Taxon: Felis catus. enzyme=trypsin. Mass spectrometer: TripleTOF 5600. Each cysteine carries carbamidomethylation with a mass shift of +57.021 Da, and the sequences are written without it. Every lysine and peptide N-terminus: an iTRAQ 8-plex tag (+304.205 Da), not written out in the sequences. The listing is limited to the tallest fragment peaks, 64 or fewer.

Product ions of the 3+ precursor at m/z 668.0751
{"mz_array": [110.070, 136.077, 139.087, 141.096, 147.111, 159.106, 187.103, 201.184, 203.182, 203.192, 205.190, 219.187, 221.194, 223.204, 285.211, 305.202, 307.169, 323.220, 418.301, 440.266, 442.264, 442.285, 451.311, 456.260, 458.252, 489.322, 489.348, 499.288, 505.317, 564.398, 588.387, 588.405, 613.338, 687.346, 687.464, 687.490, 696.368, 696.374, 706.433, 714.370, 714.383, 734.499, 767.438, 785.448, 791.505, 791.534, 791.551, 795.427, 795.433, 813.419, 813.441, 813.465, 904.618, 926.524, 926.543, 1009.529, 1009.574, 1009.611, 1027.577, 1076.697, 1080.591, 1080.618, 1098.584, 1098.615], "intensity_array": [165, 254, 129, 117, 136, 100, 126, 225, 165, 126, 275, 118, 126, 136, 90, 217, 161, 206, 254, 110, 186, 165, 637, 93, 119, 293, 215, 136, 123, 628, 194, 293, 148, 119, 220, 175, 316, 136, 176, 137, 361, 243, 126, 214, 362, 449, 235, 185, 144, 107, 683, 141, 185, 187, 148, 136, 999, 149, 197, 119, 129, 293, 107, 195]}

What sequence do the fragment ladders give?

Precursor (3+) at m/z 668.0751: neutral mass 2001.203 Da.

y series from the C-terminal end, starting value H2O + H+ (19.018):
y1 451.311: +432.293 = K(+304.21)
y2 564.398: +113.087 = L/I
y4 734.499: +170.101 = possibly A + V, or G + L/I
y5 791.534: +57.035 = G
y6 904.618: +113.084 = L/I
y8 1076.697: +172.079 = possibly A + T
Intact peptide (MH+) less the final y ion: 925.51 = unidentified residues

b series, reading in from the N-terminus, initial value a proton (1.007):
b1 442.264: +441.257 = H with the terminal +304.21
b2 499.288: +57.024 = G
b3 613.338: +114.050 = N
b4 714.383: +101.045 = T
b5 813.441: +99.058 = V
b6 926.543: +113.102 = L/I
b7 1027.577: +101.034 = T
b8 1098.615: +71.038 = A

Partial sequence: HGNTVLTALG{170.101}LK. Leu and Ile weigh the same, so both are written L.

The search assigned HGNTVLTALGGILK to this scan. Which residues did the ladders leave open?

Gap 170.101 -> GI (170.106)
The peptide's calculated mass is 2001.220 Da.

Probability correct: 0.99
Peaks accounted for: b7-H2O = 1009.574 | b5 = 813.441 | y1 = 451.311 | y2 = 564.398 | y5 = 791.534 | b4 = 714.383 | b8-H2O = 1080.618 | y4 = 734.499 | a5 = 785.448 | b7 = 1027.577 | b8 = 1098.615 | b1 = 442.264 | y6 = 904.618 | imm H = 110.070 | b3 2+ = 307.169 | b6 = 926.543 | b3 = 613.338 | b5-H2O = 795.433 | b2 = 499.288 | b4-H2O = 696.374 | b13-H2O 2+ = 767.438 | y8 = 1076.697